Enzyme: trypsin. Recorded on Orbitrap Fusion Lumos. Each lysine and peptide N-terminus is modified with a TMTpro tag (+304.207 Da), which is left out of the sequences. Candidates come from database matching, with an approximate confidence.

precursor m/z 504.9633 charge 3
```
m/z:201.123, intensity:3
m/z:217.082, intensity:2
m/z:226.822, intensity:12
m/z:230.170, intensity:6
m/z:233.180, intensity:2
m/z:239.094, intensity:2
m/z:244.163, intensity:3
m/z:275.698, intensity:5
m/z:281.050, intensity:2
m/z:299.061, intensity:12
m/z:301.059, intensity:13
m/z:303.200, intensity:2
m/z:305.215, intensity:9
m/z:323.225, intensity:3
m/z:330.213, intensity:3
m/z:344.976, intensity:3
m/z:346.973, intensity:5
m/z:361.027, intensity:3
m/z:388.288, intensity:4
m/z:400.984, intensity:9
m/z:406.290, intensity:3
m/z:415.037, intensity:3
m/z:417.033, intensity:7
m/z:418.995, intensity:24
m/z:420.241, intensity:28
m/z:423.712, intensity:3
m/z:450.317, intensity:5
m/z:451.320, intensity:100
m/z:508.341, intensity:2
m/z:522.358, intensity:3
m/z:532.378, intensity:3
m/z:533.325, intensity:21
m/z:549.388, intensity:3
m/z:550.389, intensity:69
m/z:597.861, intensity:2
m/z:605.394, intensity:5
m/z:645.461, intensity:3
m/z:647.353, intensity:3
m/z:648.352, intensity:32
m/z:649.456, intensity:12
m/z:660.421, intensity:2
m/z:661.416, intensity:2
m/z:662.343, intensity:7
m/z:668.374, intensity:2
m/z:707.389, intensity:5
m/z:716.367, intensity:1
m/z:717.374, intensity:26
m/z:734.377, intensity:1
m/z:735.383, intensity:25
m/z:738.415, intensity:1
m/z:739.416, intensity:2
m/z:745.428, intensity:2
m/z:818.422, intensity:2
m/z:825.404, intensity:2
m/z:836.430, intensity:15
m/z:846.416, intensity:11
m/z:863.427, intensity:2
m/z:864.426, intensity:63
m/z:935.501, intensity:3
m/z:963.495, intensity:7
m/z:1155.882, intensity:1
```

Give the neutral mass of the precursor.
1511.868 Da, where the mass equals 3 times (m/z − 1.00728).

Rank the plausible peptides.
DLN[Deamidated]SEVVK
Estimated confidence: very strong

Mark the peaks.
internal SE at 217.082 | y(2)++ at 275.698 | tag ion at 305.215 | b(1) at 420.241 | y(1) at 451.320 | y(2)-H2O at 532.378 | b(2) at 533.325 | y(2) at 550.389 | b(3) at 648.352 | y(3) at 649.456 | a(4) at 707.389 | b(4)-H2O at 717.374 | b(4) at 735.383 | a(5) at 836.430 | b(5)-H2O at 846.416 | b(5) at 864.426 | a(6) at 935.501 | b(6) at 963.495

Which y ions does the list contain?
y1, y2 and y3.

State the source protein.
Disulfide interchange protein (Bd0789, Q6MPQ8), residues 204 to 211.

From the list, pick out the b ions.
b1, b2, b3, b4, b5 and b6.